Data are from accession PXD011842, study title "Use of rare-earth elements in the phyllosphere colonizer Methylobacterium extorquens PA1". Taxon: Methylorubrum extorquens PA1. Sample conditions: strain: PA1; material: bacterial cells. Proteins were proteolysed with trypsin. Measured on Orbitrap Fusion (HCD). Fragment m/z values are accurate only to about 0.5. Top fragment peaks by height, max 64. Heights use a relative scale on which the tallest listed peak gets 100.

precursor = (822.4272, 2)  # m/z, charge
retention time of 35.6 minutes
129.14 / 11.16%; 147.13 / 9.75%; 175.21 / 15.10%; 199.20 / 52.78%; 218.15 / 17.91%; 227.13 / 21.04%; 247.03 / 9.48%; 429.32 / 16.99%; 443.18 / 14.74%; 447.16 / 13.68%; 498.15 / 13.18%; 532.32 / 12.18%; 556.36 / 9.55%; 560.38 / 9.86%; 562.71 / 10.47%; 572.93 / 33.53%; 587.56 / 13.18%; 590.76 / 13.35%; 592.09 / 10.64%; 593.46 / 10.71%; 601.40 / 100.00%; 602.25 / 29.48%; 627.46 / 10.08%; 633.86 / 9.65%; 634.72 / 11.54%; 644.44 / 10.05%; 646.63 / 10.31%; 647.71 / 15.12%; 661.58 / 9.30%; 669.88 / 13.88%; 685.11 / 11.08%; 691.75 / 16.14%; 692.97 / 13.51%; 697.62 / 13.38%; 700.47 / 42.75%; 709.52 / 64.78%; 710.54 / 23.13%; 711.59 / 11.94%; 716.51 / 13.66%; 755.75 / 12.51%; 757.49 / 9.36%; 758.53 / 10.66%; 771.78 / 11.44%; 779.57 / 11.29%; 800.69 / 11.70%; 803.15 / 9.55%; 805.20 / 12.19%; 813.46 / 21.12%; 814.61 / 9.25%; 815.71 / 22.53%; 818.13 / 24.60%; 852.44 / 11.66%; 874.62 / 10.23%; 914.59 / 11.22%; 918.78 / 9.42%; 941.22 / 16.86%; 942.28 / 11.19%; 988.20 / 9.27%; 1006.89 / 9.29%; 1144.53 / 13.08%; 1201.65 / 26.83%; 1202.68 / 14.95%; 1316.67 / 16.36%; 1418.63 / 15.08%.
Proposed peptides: {"LITDGPSDEELQKAK": 0.99}
Mods: none
Formula: C70H118N18O27
Precursor mass error: -0.9 ppm
Share of listed intensity explained: 43%
Cleavages seen: 7 of 14
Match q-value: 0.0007
What each peak is:
601.40 → y11(2+)
709.52 → y13(2+)
199.20 → a2
700.47 → y13-H2O(2+)
572.93 → y10(2+)
1201.65 → y11
813.46 → parent-H2O(2+)
227.13 → b2
218.15 → y2
1316.67 → y12
1202.68 → y11 13C
443.18 → b4
716.51 → y6
1144.53 → y10
129.14 → y1-H2O
147.13 → y1